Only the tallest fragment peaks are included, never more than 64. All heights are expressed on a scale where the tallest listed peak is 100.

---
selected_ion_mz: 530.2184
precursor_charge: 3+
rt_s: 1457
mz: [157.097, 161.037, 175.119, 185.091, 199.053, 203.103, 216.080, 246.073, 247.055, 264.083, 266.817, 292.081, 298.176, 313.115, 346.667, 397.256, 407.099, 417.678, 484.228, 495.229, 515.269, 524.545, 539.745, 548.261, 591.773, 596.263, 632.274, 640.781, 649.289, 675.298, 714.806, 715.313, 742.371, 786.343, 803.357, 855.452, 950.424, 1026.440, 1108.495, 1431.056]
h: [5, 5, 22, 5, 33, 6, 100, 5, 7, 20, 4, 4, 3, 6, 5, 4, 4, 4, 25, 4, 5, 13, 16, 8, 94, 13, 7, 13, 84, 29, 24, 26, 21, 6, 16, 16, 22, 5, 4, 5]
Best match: C(+57.02)MDSQFQC(+57.02)SNRR
Match confidence: 99%
Chemical formula: C60H97N23O22S3
Precursor error: -0.4 ppm
Explained intensity: 62%
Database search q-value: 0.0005
Protein: Complement factor H (LOC106599177, A0A1S3R0V0)
Protein positions: 151-162
Precursor neutral mass: 1587.633 Da
Order taken from the database: F6-Q7, C8-R11
Annotated peaks: 175.119 (y1); 346.667 (y5²⁺); 484.228 (y7²⁺); 548.261 (y8²⁺); 591.773 (y9²⁺); 649.289 (y10²⁺); 714.806 (y11²⁺); 292.081 (b2); 407.099 (b3); 515.269 (y4-NH3); 675.298 (y5-NH3); 803.357 (y6-NH3); 950.424 (y7-NH3); 539.745 (y8-NH3²⁺); 640.781 (y10-NH3²⁺); 264.083 (a2); 524.545 (precursor-NH3³⁺); 715.313 (y11²⁺ iso1)

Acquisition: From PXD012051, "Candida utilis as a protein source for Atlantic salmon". This one is from Salmo salar. Digestion protease: trypsin. Note that the instrument was Q Exactive.